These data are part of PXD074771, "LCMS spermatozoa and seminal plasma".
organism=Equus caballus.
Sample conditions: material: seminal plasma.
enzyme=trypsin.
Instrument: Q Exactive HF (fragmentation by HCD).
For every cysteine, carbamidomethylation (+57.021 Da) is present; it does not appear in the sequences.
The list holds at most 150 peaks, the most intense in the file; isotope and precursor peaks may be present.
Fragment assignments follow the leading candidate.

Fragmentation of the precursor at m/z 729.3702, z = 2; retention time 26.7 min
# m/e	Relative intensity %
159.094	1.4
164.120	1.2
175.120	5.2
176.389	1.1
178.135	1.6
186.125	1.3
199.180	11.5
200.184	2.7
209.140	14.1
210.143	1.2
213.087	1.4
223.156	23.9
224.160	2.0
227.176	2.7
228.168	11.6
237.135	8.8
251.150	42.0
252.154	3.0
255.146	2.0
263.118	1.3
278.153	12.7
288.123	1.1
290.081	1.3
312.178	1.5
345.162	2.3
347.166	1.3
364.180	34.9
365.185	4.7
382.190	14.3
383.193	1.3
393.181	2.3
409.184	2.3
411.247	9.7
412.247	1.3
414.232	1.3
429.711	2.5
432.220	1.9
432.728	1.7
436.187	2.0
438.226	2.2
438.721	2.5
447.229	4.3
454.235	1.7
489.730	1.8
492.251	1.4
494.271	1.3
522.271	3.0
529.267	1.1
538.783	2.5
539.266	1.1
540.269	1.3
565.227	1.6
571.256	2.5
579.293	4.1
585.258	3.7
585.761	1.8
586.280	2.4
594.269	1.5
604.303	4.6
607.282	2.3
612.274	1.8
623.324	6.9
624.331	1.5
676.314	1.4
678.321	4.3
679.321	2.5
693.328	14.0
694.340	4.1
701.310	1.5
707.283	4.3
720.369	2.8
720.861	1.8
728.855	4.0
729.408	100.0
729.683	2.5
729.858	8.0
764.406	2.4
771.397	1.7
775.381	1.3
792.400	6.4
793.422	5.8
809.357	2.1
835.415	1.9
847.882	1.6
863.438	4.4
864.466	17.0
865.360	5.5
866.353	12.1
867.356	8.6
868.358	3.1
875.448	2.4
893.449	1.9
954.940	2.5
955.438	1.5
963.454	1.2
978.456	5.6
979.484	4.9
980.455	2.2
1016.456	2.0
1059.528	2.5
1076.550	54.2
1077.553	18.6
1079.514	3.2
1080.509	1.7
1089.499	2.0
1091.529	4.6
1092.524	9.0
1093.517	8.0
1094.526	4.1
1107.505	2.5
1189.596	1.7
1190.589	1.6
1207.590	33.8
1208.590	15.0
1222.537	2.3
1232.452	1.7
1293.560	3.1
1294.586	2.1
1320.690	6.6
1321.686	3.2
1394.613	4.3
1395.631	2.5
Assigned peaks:
y(1): 175.120
y(2): 312.178
y(3): 411.247
y(5): 623.324
y(7): 793.422
y(8): 864.466
y(9): 979.484
y(10): 1076.550
y(10)^2: 538.783
y(11): 1207.590
y(11)^2: 604.303
y(12): 1320.690
b(2): 251.150
b(3): 382.190
b(5): 594.269
b(8): 835.415
y(10)-NH3: 1059.528
y(11)-H2O: 1189.596
b(3)-H2O: 364.180
a(2): 223.156
precursor-H2O^2: 720.369
precursor-NH3^2: 720.861
internal-VH-CO: 209.140
internal-PD: 213.087
internal-VH: 237.135
internal-GLPD: 383.193
internal-VH-CO iso1: 210.143
a(2) iso1: 224.160
b(2) iso1: 252.154
b(3)-H2O iso1: 365.185
y(3) iso1: 412.247
y(5) iso1: 624.331
y(10) iso1: 1077.553
y(11)-H2O iso1: 1190.589
y(11) iso1: 1208.590
y(12) iso1: 1321.686
Putative IDs:
#1 HLMPDAGLPDVHR	99%
Modified residues: none; Molecular formula: C63H100N20O18S; Precursor mass error: +0.9 ppm; Backbone bonds with an ion: 10 of 12; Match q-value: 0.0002; Neutral mass: 1456.726 Da; Order not shown by the fragments: G7-L8, P9-D10